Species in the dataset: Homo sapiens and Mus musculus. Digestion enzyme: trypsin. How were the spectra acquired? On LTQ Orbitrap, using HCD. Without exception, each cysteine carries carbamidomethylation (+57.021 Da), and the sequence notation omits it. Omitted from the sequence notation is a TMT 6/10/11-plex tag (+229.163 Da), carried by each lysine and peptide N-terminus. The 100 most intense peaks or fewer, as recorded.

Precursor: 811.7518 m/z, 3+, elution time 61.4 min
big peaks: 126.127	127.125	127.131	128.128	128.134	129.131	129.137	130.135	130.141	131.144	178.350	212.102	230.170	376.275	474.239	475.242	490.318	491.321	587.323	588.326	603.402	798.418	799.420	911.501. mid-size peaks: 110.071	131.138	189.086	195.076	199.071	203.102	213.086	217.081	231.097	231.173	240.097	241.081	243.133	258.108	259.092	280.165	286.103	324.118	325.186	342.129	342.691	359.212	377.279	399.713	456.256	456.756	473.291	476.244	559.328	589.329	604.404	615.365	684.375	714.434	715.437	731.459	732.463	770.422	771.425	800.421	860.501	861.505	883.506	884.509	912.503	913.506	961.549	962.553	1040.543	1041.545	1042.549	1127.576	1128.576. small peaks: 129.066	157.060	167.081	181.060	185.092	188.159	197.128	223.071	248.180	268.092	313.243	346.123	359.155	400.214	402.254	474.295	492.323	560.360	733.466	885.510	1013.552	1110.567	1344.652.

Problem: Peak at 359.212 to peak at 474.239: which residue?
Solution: With a residue mass of 115.027, aspartate (D) matches the gap of 115.027.

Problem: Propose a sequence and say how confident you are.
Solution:
1. EDLPNLESSEETEQINK	99%

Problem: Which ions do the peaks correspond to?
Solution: 587.32: b3; 474.24: b2; 798.42: b5; 490.32: y2; 230.17: whole tag; 799.42: b5 M+1; 127.13: reporter; 588.33: b3 M+1; 130.14: reporter; 376.28: y1; 603.40: y3; 130.14: reporter; 126.13: reporter; 491.32: y2 M+1; 475.24: b2 M+1; 129.13: reporter; 127.13: reporter; 131.14: reporter; 129.14: reporter; 128.13: reporter; 128.13: reporter; 212.10: internal-PN; 911.50: b6; 1041.55: b7 M+1; 800.42: b5 M+2; 912.50: b6 M+1; 604.40: y3 M+1; 731.46: y4; 1040.54: b7; 473.29: y2-NH3; 377.28: y1 M+1; 213.09: internal-ET-H2O; 217.08: internal-ES; 231.10: internal-ET; 131.14: reporter; 359.21: b1; 732.46: y4 M+1; 1042.55: b7 M+2; 199.07: internal-ES-H2O; 240.10: internal-EQ-H2O; 559.33: a3; 589.33: b3 M+2; 231.17: whole tag M+1; 770.42: a5; 883.51: a6; 714.43: y4-NH3; 913.51: b6 M+2; 241.08: internal-EE-H2O; 771.43: a5 M+1; 715.44: y4-NH3 M+1; 962.55: y6 M+1; 476.24: b2 M+2; 684.38: b4; 860.50: y5; 861.51: y5 M+1; 325.19: internal-LPN; 203.10: internal-ET-CO; 961.55: y6; 259.09: internal-EE; 189.09: internal-ES-CO; 1127.58: b8; 258.11: internal-EQ; 243.13: internal-LE; 1128.58: b8 M+1; 474.30: y2-NH3 M+1; 492.32: y2 M+2; 359.16: internal-TEQ; 733.47: y4 M+2; 346.12: internal-SEE

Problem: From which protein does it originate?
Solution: Vacuolar protein sorting-associated protein 35 (VPS35, Q96QK1, Homo sapiens), residues 752 to 768 (not unique: other genes encoding it, 1).

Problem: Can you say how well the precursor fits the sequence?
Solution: The error is +0.5 ppm, given a calculated m/z of 811.7514.

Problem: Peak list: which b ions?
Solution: b1, b2, b3, b4, b5, b6, b7 and b8.